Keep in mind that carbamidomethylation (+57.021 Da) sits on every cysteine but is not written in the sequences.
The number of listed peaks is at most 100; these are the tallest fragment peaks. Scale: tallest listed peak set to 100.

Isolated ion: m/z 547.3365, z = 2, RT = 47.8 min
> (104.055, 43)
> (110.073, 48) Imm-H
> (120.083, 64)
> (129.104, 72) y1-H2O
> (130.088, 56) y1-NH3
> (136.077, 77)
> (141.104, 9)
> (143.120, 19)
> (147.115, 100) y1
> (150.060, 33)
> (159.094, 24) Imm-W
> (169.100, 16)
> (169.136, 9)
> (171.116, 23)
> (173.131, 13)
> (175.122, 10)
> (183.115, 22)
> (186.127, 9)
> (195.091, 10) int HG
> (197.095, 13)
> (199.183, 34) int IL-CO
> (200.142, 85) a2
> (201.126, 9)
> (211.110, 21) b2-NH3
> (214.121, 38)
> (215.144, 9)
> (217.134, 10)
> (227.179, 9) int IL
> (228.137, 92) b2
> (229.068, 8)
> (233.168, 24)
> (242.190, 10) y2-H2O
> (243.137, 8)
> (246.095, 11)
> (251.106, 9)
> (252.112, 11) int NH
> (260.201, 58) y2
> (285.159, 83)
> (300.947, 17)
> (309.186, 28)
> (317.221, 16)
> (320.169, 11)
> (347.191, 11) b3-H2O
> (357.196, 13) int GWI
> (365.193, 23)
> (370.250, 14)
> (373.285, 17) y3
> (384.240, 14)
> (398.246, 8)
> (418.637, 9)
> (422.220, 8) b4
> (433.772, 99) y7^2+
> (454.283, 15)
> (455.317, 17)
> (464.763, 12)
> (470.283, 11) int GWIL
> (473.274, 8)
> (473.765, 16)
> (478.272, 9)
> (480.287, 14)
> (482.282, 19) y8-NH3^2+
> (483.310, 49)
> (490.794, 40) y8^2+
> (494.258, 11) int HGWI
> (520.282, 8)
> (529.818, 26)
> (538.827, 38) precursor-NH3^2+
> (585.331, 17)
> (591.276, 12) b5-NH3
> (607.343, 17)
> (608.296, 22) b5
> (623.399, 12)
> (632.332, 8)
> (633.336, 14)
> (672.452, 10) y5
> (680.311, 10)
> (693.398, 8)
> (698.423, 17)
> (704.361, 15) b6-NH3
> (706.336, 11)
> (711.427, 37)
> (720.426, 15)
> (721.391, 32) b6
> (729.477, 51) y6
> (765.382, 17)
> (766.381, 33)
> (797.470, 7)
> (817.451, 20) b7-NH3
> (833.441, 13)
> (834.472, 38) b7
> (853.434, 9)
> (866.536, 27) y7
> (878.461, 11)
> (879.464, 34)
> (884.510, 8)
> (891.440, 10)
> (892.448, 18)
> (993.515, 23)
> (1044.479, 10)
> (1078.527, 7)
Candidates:
* LNHGWILLK (secure)
Mods: none
Formula: C53H84N14O11
Monoisotopic mass: 1092.6444 Da
Precursor mass error: +12.8 ppm
Bonds covered: 8 of 8
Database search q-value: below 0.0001
Precursor neutral mass: 1092.658 Da

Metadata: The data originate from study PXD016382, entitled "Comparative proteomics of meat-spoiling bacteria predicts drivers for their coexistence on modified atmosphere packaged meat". Sample details: material: bacterial cells; medium: meat simulation medium; time: exponential growth phase. Digestion was done with trypsin. Acquisition details: instrument Q Exactive HF-X, fragmentation HCD.